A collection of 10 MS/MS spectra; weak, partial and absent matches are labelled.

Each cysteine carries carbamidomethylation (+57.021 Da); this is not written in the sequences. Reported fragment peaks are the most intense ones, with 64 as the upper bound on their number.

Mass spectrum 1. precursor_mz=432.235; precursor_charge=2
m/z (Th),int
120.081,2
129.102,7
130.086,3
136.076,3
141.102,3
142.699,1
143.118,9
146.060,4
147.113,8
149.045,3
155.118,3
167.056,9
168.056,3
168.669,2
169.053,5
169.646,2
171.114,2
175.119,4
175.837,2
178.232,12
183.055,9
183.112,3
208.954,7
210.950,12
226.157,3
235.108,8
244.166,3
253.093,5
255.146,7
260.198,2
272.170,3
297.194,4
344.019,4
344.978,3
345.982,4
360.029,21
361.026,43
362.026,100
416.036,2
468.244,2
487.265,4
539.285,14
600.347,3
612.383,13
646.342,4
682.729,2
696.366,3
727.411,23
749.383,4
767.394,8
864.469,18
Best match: unknown

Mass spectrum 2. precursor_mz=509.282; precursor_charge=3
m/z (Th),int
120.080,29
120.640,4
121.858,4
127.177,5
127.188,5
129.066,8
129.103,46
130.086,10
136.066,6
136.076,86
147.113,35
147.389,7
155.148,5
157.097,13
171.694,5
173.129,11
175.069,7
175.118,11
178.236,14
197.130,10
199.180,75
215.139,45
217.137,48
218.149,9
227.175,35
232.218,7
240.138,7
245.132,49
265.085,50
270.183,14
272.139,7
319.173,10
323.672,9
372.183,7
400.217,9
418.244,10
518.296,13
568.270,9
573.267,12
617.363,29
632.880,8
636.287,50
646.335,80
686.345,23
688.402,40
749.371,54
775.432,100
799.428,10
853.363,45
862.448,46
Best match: unassigned

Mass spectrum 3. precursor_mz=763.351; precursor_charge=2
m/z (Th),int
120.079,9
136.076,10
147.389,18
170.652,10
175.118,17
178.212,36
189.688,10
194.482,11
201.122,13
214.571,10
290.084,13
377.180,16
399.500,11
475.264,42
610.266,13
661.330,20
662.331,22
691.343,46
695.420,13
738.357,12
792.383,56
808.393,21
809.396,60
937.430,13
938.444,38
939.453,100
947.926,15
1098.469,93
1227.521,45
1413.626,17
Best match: LSVECEFGNLSDR 90%
Monoisotopic mass: 1524.6879 Da | Protein match: Uncharacterized protein LOC113501095 isoform X1 (LOC113501095, A0A7E5WB21) | Position in protein: 130-142
Peak annotations: imm F = 120.079, y(1) = 175.118, b(2) = 201.122, y(3) = 377.180, y(6) = 661.330, y(7) = 808.393, y(8) = 937.430

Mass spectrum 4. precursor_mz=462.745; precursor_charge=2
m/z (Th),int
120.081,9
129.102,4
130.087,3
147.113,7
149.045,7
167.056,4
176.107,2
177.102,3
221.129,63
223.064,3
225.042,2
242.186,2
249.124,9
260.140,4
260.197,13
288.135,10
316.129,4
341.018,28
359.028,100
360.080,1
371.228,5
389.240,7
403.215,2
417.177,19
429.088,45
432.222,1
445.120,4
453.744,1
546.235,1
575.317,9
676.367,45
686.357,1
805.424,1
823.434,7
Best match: TFTWEIK 98%
Monoisotopic mass: 923.4753 Da
Peak annotations: imm F = 120.081, y(1)-H2O = 129.102, y(1)-NH3 = 130.087, y(1) = 147.113, a(2) = 221.129, y(2)-H2O = 242.186, b(2) = 249.124, int(TW-CO) = 260.140, y(2) = 260.197, int(TW) = 288.135, int(WE) = 316.129, y(3)-H2O = 371.228, y(3) = 389.240, y(6)-H2O 2+ = 403.215, int(TWE) = 417.177, precursor-H2O 2+ = 453.744, y(4) = 575.317, y(5) = 676.367, y(6)-H2O = 805.424, y(6) = 823.434

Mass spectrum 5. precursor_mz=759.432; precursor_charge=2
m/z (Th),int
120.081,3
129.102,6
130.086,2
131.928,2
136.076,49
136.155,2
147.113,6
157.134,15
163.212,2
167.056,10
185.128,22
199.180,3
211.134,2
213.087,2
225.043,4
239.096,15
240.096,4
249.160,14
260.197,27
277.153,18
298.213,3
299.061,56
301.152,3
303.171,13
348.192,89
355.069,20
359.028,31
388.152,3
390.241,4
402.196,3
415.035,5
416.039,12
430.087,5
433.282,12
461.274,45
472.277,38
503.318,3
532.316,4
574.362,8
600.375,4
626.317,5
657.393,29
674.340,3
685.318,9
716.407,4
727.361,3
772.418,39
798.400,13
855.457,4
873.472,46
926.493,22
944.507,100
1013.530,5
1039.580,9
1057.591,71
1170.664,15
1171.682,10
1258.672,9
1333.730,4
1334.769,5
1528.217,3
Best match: no confident match

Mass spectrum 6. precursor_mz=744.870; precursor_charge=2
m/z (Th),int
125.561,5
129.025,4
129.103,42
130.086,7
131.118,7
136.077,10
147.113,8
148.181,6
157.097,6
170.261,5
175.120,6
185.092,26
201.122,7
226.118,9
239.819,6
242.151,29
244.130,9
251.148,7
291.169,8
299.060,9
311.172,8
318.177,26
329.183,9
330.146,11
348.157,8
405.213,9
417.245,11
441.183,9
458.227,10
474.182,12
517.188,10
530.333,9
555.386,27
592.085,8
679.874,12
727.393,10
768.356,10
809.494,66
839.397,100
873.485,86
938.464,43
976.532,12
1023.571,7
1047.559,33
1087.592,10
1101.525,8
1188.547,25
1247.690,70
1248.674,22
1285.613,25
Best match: no peptide assigned

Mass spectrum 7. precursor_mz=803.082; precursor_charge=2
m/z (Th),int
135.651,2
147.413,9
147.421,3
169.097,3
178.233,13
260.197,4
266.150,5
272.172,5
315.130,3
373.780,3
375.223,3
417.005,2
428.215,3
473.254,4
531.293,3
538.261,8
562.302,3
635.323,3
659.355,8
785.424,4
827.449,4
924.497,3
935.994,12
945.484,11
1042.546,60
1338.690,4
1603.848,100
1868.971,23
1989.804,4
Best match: not identified

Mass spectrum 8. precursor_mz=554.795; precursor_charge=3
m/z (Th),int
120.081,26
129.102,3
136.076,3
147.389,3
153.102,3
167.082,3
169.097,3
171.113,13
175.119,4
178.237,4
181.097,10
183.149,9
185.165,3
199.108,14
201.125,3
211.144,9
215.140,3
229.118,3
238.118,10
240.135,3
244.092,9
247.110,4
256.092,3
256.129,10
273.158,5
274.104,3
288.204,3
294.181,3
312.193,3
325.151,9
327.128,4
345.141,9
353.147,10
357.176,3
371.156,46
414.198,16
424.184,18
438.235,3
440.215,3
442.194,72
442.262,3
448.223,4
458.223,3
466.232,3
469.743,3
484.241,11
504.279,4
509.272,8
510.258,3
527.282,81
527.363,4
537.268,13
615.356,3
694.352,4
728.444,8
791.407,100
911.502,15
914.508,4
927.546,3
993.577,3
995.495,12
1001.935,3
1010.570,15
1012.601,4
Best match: unknown

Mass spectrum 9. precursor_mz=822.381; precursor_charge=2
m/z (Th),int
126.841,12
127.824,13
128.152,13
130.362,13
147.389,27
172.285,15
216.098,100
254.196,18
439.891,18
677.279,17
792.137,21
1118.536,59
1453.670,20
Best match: SQFYTSNENEISPK 60%; something unlisted 40%
Peak annotations: b(2) = 216.098, y(10) = 1118.536

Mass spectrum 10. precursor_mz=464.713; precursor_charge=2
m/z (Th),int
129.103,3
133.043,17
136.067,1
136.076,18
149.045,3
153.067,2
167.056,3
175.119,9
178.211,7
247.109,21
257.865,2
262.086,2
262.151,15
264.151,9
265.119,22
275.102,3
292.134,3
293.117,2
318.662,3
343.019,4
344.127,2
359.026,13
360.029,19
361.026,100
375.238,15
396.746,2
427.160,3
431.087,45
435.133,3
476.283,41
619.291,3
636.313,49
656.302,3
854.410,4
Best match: EYCTLSR 90%
Monoisotopic mass: 927.4120 Da | Protein match: Vesicle transport protein (LOC113496555, A0A7E5VTE5) | Position in protein: 58-64
Peak annotations: imm C(cam) = 133.043, imm Y = 136.076, y(1) = 175.119, int(CT) = 262.086, y(2) = 262.151, a(2) = 265.119, b(2)-H2O = 275.102, b(2) = 293.117, y(5) 2+ = 318.662, y(3) = 375.238, b(3)-H2O = 435.133, y(4) = 476.283, y(5)-NH3 = 619.291, y(5) = 636.313

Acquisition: The study's record names Spodoptera frugiperda and Trichoplusia ni. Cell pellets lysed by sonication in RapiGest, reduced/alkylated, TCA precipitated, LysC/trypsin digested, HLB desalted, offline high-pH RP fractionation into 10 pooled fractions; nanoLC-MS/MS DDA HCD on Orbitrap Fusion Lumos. The proteins were cleaved with trypsin. Where isotope peaks gave a fragment's charge, it was converted to its singly charged m/z.